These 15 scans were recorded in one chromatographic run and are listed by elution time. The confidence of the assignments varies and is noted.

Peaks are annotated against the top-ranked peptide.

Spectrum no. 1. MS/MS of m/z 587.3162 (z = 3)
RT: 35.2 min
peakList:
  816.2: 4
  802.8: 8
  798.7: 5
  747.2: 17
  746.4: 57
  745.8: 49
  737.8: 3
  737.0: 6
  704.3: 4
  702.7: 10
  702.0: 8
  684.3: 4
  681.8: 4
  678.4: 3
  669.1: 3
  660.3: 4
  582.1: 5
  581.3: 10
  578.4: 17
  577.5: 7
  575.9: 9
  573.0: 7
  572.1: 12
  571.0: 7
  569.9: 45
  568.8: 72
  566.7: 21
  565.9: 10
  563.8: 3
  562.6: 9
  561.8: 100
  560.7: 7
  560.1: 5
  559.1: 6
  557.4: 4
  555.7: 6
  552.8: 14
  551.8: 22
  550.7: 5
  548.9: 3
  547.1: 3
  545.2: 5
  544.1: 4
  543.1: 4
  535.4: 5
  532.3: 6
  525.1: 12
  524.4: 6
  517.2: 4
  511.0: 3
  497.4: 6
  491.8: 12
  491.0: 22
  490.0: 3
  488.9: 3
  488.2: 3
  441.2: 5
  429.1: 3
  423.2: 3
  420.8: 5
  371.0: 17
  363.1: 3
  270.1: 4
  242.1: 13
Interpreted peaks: 532.3 = y5 | 660.3 = y6 +K | 551.8 = y10^2+ | 702.7 = y13^2+ +GED | 746.4 = y14^2+ +S | 270.1 = b2 +(cam)-VL | 242.1 = a2 | 581.3 = parent-18^3+
Hits:
1. (cam)-VLSGEDKSNIKAAWGK 0.80
Neutral mass: 1758.927 Da

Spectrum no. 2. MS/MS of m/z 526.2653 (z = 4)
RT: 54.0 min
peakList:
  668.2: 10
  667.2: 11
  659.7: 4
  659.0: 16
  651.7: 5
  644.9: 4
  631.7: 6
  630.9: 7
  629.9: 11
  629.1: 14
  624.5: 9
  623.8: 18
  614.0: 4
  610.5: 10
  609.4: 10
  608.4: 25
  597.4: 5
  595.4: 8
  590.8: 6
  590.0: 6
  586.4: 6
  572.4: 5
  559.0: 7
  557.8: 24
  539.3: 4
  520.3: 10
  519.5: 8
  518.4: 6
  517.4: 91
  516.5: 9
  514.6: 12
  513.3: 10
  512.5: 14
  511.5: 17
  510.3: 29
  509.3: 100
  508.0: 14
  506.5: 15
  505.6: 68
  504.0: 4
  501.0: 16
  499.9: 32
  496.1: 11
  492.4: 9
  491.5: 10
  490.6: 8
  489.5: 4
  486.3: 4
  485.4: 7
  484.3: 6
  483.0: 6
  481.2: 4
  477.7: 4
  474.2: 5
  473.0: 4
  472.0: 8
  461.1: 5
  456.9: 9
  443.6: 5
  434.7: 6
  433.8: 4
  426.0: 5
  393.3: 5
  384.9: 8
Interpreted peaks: 517.4 = y3 +WRR | 557.8 = y8^2+ | 608.4 = y9^2+ +T | 659.0 = y10^2+ +T | 518.4 = y3 M+1
Hits:
1. TLRNWNTTFYEGTWRR as its M+1 isotope 0.98
PTMs: none | Neutral mass: 2101.032 Da (M+1 peak) | Order not shown by the fragments: T1-N6, F9-T13, W14-R16

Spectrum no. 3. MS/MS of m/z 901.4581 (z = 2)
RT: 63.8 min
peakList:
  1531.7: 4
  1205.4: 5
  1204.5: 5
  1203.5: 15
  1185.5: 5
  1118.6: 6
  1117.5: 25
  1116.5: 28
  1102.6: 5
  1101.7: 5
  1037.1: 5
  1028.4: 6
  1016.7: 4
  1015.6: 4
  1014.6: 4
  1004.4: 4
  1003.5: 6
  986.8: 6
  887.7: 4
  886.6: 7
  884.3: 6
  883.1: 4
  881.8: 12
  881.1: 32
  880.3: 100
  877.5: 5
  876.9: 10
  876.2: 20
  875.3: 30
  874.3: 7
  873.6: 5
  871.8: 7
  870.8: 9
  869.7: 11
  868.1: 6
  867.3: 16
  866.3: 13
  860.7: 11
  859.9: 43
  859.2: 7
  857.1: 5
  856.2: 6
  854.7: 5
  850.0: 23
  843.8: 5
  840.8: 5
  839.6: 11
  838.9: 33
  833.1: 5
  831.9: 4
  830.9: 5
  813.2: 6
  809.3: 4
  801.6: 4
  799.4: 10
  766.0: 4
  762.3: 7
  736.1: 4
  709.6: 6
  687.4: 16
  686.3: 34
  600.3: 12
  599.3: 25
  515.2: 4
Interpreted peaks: 599.3 = y5 | 686.3 = y6 +S | 799.4 = y7 +I | 1014.6 = y9 +SQ | 1101.7 = y10 +S | 766.0 = y13^2+ +NEW | 515.2 = b4 | 875.3 = b7 +WSS | 1003.5 = b8 +Q | 1116.5 = b9 +I | 1203.5 = b10 +S | 1185.5 = b10-18 | 600.3 = y5 M+1 | 687.4 = y6 M+1 | 876.2 = b7 M+1 | 1004.4 = b8 M+1 | 1117.5 = b9 M+1 | 1204.5 = b10 M+1
Hits:
1. (cam)-TLNEWSSQISPDLVR 0.75
Neutral mass: 1800.902 Da

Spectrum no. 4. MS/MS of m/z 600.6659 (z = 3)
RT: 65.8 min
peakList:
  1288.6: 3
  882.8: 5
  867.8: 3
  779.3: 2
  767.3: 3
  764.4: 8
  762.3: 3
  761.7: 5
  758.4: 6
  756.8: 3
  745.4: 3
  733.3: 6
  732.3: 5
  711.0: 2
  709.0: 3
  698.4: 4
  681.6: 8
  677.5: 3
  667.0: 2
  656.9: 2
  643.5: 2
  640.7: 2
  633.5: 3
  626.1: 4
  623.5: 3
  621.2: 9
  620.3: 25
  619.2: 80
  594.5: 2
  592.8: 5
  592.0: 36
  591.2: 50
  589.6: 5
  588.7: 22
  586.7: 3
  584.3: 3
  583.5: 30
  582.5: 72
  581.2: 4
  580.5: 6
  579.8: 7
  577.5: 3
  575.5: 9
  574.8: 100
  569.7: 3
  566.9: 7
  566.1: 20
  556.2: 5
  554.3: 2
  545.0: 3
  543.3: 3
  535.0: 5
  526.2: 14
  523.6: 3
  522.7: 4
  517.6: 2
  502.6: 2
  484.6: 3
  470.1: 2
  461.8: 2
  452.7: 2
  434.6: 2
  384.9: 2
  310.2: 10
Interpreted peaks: 619.2 = y5 | 310.2 = y5^2+ | 732.3 = y6 +I | 591.2 = b10^2+ | 756.8 = b13^2+ +PYA | 582.5 = b10-18^2+ | 526.2 = b9-17^2+ or b9-18^2+ | 620.3 = y5 M+1
Hits:
1. (cam)-IHLISMQSTIPYALR 0.30
2. IH(cam)LISMQSTIPYALR 0.10
Neutral mass: 1798.976 Da

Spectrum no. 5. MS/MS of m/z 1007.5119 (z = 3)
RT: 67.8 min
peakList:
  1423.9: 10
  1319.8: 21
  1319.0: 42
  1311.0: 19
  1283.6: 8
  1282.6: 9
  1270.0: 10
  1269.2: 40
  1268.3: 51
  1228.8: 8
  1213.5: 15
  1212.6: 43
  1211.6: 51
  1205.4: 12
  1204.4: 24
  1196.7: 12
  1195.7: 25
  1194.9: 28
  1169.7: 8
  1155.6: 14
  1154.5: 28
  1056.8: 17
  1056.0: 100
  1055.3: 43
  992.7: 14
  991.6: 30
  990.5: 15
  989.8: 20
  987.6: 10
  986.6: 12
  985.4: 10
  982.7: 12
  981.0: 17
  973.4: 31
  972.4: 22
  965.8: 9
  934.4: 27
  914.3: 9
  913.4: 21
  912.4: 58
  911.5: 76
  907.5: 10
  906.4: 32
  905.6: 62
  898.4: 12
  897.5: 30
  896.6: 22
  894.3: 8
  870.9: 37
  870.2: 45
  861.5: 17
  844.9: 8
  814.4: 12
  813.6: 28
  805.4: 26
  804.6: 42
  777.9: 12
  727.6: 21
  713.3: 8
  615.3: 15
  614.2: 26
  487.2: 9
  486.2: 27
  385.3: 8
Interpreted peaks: 385.3 = y3 +PLR | 486.2 = y4 +T | 713.3 = y6 +VQ | 911.5 = y8 +PT | 1211.6 = y11 +GDQ | 1282.6 = y12 +A | 777.9 = b14^2+ | 813.6 = b15^2+ +A | 870.2 = b16^2+ +L | 905.6 = b17^2+ +A | 991.6 = b19^2+ +GD | 1055.3 = b20^2+ +Q | 1268.3 = b24^2+ | 1319.0 = b25^2+ +T | 1423.9 = b27^2+ +PL | 896.6 = b17-18^2+ | 614.2 = y5 or b11^2+ | 1154.5 = y10 or b22^2+ | 487.2 = y4 M+1 | 1212.6 = y11 M+1 | 1283.6 = y12 M+1
Hits:
1. (cam)-FGGEHVPNSPFQVTALAGDQPTVQTPLR 0.35
2. FGGEH(cam)VPNSPFQVTALAGDQPTVQTPLR 0.25
3. FGGE(cam)HVPNSPFQVTALAGDQPTVQTPLR 0.05
Neutral mass: 3019.514 Da

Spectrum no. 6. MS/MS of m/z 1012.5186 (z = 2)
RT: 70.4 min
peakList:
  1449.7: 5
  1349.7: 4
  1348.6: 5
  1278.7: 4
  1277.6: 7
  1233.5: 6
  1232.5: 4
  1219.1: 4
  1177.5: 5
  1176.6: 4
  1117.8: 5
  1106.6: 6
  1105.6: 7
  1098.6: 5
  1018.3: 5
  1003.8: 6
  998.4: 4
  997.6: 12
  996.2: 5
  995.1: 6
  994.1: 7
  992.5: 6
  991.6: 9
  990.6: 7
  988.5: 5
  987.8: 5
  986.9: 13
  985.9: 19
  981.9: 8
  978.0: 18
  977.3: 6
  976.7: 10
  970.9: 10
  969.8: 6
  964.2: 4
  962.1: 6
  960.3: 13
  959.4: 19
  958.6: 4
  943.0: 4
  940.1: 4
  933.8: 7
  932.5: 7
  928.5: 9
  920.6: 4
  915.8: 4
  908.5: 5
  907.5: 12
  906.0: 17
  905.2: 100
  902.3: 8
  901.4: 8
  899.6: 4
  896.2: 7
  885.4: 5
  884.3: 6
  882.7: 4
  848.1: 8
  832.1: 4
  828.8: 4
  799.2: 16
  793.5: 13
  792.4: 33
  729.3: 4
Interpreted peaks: 792.4 = y7 | 907.5 = y8 +D | 1105.6 = y10 +VV | 1176.6 = y11 +A | 1277.6 = y12 +T | 1348.6 = y13 +A | 1449.7 = y14 +T | 799.2 = y15^2+ +F | 905.2 = y17^2+ +PD | 1018.3 = b10 | 1232.5 = b12 +VD | 729.3 = b7-18 | 901.4 = b9-18 | 793.5 = y7 M+1 | 908.5 = y8 M+1 | 1278.7 = y12 M+1 | 1349.7 = y13 M+1
Hits:
1. (cam)-SAPDFTATAVVDGAFKEIK 0.70
Neutral mass: 2023.023 Da

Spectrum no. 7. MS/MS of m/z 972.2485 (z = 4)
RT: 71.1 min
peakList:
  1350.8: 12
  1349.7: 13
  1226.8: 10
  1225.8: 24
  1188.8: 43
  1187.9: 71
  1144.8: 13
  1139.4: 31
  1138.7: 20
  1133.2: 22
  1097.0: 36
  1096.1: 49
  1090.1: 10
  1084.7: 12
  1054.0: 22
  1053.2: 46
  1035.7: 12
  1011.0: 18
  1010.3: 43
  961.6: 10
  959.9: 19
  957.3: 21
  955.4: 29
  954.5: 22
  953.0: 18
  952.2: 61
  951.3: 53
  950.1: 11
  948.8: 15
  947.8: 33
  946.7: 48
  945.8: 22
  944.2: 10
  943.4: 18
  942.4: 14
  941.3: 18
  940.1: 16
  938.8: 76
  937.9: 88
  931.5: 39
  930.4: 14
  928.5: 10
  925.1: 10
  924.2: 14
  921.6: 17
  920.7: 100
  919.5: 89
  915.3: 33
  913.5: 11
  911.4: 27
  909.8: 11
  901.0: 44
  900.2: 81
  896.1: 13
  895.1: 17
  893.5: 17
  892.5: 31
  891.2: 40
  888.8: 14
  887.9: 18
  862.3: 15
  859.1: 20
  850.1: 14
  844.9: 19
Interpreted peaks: nothing assigned
Hits: no confident match
Neutral mass: 3884.965 Da

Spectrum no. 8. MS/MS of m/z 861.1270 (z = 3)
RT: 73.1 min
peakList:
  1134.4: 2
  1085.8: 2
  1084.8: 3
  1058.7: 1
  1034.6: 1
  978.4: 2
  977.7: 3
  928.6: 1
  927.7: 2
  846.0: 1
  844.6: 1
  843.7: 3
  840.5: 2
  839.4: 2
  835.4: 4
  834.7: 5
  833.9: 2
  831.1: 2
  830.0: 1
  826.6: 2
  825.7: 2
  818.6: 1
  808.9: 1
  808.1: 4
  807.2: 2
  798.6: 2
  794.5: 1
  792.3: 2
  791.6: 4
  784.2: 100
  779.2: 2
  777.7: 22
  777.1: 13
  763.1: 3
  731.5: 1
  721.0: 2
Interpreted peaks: 807.2 = y13^2+ | 977.7 = y16^2+ +VEL | 1084.8 = y18^2+ +TL | 777.1 = b14-18^2+
Hits:
1. EAIVTLVELGDDWERTEVLHKK as its M+1 isotope 0.75
Neutral mass: 2580.359 Da (M+1 peak)

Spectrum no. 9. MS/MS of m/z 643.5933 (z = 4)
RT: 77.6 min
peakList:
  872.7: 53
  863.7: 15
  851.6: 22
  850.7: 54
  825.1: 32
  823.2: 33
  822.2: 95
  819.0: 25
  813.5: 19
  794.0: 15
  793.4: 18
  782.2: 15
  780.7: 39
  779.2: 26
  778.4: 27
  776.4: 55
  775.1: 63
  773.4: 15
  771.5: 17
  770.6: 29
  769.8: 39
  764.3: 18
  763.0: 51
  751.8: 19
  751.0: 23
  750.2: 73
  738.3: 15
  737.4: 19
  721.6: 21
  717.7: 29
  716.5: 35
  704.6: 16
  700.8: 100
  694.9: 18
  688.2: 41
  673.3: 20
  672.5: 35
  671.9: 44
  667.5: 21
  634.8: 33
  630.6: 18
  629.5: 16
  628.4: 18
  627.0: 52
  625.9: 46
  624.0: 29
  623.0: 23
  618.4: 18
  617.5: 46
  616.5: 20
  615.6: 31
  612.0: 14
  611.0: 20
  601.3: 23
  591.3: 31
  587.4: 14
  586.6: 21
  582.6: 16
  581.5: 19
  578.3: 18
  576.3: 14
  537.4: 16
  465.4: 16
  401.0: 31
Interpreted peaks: nothing assigned
Hits: unassigned
Neutral mass: 2570.344 Da

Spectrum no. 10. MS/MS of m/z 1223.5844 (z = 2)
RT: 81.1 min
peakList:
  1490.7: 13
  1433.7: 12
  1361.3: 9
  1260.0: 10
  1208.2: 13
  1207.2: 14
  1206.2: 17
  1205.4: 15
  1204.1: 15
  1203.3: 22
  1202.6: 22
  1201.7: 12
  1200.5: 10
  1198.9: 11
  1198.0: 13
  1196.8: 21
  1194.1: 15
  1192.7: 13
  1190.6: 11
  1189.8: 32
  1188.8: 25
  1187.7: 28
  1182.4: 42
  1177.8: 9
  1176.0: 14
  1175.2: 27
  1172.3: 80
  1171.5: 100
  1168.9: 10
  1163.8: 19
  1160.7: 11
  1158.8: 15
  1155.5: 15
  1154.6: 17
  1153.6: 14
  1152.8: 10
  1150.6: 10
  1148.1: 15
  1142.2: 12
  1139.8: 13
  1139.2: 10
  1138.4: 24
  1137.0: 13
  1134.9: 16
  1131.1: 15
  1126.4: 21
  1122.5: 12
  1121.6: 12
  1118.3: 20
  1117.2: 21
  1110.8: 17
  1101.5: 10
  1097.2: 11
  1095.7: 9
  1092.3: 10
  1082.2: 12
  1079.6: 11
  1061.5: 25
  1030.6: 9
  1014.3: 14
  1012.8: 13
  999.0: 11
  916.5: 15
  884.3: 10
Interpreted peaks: 916.5 = y8 | 1187.7 = y11 +SAL | 1433.7 = y13 +MD | 884.3 = b8 | 1126.4 = b10-18 | 1188.8 = y11 M+1
Hits:
1. (cam)-AQEAC(cam)GPLEMDSALSVVQNLEK 0.35
Neutral mass: 2445.154 Da

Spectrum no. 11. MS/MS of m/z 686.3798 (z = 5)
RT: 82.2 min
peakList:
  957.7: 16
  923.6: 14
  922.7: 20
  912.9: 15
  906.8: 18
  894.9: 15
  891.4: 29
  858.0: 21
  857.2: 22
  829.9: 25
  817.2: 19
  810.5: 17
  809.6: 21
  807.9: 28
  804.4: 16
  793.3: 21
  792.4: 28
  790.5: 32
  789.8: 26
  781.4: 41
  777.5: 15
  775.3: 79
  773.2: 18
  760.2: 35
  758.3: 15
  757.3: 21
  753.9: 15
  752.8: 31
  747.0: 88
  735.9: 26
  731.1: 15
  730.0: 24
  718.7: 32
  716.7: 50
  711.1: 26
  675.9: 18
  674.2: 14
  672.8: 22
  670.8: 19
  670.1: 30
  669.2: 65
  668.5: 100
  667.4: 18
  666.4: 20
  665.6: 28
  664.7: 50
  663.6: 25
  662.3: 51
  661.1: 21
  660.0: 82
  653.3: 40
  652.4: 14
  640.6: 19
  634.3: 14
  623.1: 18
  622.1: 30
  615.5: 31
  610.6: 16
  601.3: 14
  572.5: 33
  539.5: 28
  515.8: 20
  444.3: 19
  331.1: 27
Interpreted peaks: 331.1 = y3 +PSK | 444.3 = y4 +L | 757.3 = y7 +AEL | 622.1 = y11^2+
Hits:
1. IRAHGGTN(deam)INNAVLLAVELLDRSNQAELLPSK 0.20
2. IRAHGGTNINN(deam)AVLLAVELLDRSNQAELLPSK 0.15
3. IRAHGGTNIN(deam)NAVLLAVELLDRSNQAELLPSK 0.15
4. IRAHGGTNINNAVLLAVELLDRSNQAELLPSK as its M+1 isotope 0.10
Neutral mass: 3426.863 Da

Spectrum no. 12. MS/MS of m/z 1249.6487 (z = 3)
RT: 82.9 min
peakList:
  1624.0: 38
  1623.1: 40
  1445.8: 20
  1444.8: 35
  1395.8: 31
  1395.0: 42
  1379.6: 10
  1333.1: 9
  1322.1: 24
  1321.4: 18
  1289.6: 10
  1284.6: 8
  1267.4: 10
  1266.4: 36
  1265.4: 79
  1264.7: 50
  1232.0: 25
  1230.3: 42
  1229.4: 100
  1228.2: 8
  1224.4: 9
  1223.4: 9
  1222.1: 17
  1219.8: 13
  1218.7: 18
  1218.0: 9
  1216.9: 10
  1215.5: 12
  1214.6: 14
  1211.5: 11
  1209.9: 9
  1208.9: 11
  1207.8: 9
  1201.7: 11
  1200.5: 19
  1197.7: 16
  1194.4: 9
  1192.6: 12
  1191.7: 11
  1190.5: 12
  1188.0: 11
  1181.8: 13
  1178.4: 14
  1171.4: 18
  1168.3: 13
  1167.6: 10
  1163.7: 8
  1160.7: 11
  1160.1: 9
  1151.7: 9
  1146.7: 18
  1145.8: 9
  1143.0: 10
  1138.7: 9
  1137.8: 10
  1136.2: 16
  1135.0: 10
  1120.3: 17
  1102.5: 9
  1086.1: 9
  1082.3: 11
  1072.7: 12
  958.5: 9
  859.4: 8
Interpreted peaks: 1072.7 = y19^2+ | 1229.4 = y22^2+ +PTD | 1264.7 = y23^2+ +A | 1321.4 = y24^2+ +I | 1395.0 = y25^2+ +F | 1623.1 = y29^2+ | 859.4 = b8 | 958.5 = b9 +V | 1218.7 = b11 +FI | 1289.6 = b12 +A | 1219.8 = b11 M+1
Hits:
1. TAELSPFIVFIAPTDQGTQTEALQQLQKDSEAIR as its M+1 isotope 0.55
Neutral mass: 3745.924 Da (M+1 peak)

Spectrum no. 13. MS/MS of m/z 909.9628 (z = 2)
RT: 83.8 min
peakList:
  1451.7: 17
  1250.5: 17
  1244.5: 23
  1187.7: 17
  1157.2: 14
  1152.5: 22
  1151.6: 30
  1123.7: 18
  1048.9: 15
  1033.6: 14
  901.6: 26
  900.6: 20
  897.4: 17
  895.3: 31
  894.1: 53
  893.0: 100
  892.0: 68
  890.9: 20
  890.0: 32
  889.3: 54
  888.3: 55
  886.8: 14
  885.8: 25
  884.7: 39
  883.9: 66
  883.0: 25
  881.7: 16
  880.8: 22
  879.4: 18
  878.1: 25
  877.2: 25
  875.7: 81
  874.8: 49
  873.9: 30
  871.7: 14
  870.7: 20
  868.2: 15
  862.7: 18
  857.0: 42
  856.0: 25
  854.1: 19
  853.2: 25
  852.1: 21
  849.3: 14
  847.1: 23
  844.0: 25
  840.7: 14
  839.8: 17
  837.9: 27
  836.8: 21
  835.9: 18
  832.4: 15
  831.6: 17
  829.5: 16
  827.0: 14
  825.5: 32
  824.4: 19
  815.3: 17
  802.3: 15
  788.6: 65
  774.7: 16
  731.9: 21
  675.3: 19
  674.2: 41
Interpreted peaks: nothing assigned
Hits: unidentified
Neutral mass: 1817.911 Da

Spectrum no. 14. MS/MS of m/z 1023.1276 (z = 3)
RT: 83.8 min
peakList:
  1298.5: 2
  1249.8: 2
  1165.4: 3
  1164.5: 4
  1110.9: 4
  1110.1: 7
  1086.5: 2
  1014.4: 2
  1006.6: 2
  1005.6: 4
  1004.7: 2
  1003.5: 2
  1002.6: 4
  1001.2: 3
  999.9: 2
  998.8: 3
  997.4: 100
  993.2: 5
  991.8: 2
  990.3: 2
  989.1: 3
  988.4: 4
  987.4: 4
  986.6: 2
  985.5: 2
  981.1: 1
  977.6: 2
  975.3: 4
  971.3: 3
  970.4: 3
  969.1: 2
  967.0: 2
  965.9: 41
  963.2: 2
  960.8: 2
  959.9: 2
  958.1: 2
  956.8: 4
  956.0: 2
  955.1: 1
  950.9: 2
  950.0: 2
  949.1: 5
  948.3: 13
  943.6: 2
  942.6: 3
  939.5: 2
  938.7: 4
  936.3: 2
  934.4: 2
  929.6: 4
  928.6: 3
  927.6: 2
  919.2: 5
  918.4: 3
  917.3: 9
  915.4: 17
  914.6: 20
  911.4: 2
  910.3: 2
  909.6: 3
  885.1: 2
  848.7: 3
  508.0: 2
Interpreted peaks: nothing assigned
Hits: unidentified
Neutral mass: 3066.361 Da

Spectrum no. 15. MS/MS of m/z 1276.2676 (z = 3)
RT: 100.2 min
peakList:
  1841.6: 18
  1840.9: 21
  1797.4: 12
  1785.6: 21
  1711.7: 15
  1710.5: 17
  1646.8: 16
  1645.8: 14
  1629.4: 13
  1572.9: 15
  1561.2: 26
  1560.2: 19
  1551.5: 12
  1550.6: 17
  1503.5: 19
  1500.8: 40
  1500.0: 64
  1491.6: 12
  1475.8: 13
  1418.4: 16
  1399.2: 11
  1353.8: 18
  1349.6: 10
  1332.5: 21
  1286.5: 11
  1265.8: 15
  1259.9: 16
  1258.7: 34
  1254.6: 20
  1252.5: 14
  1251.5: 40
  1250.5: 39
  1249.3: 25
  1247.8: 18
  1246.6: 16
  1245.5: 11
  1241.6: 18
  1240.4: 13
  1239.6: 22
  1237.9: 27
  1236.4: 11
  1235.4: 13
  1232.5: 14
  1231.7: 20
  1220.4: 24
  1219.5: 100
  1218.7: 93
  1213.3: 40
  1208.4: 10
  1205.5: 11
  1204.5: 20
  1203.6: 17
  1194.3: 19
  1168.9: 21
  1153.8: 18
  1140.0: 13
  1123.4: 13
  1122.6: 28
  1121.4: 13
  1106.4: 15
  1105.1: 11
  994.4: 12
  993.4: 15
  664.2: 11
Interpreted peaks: 664.2 = y5 | 993.4 = y8 +DTL | 1121.4 = y9 +Q | 1250.5 = y10 +E | 1349.6 = y11 +V | 1560.2 = y26^2+ | 1140.0 = b20^2+ | 1204.5 = b21^2+ +E | 1239.6 = b22^2+ +A | 1353.8 = b24^2+ +VE | 1840.9 = b32^2+
Hits:
1. ATPPQ(deam)IVN(deam)GNHYC(cam)GDYELFVEAVEQDTLQEFLK 0.45
2. ATPPQ(deam)IVNGN(deam)HYC(cam)GDYELFVEAVEQDTLQEFLK 0.25
3. ATPPQIVN(deam)GN(deam)HYC(cam)GDYELFVEAVEQDTLQEFLK 0.20
Neutral mass: 3825.781 Da

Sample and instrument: Proteins were cut into peptides with trypsin. Peptide fragmentation: CID. Fragment tolerance: 0.5 m/z.